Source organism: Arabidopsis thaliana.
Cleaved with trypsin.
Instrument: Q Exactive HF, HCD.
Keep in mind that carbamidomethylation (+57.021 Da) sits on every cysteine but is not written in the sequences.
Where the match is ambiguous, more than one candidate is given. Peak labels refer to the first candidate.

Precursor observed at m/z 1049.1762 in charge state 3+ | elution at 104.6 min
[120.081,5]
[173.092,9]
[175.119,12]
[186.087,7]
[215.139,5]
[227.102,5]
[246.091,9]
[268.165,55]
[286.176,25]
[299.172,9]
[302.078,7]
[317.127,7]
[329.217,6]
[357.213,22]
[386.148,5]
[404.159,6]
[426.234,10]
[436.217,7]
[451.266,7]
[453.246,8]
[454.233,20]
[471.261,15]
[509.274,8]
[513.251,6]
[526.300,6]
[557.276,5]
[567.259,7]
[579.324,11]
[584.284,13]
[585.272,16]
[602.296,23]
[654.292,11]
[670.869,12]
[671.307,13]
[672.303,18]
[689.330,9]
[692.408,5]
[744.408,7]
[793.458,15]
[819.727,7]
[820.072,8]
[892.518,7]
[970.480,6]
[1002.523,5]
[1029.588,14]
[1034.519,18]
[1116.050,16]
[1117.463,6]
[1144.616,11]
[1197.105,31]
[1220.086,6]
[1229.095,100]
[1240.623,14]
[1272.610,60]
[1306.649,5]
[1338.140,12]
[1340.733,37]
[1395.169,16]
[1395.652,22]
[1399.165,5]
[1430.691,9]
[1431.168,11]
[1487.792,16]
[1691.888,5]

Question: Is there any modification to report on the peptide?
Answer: Yes, the peptide bears oxidation on M14.

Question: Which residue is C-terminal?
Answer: The residue is arginine (R).

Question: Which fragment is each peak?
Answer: 175.12 y1 +R, 451.27 y3 +YL, 579.32 y4 +Q, 692.41 y5 +L, 793.46 y6 +T, 892.52 y7 +V, 1029.59 y8 +H, 1144.62 y9 +D, 1340.73 y11 +PV, 670.87 y11++, 1487.79 y12 +F, 744.41 y12++, 1691.89 y14 +GF, 970.48 y16++ +TM(ox), 1034.52 y18++ +GA, 1116.05 y19++ +Y, 1229.10 y21++ +PE, 1272.61 y22++ +S, 1338.14 y23++ +M, 1395.17 y24++ +N, 1430.69 y25++ +A, 173.09 b2 +AT, 286.18 b3 +I, 357.21 b4 +A, 471.26 b5 +N, 602.30 b6 +M, 689.33 b7 +S, 1002.52 y18-CH4SO++, 1197.11 y21-CH4SO++, 1220.09 y21-H2O++, 1240.62 y22-CH4SO++, 268.17 b3-H2O, 453.25 b5-H2O, 454.23 b5-NH3, 584.28 b6-H2O, 585.27 b6-NH3, 671.31 b7-H2O, 672.30 b7-NH3, 329.22 a4, 186.09 int AN, 215.14 int TI, 227.10 int PE, 246.09 int NM, 299.17 int IAN, 317.13 int ANM, 404.16 int ANMS, 120.08 imm F

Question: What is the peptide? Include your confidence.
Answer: ATIANMSPEYGATM(ox)GFFPVDHVTLQYLR [99%]

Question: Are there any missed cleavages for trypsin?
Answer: Missed sites: 0.

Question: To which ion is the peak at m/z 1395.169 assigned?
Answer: At m/z 1395.169 the ion is y24++, which denotes the last 24 residues (NMSPEYGATMGFFPVDHVTLQYLR), charge 2+.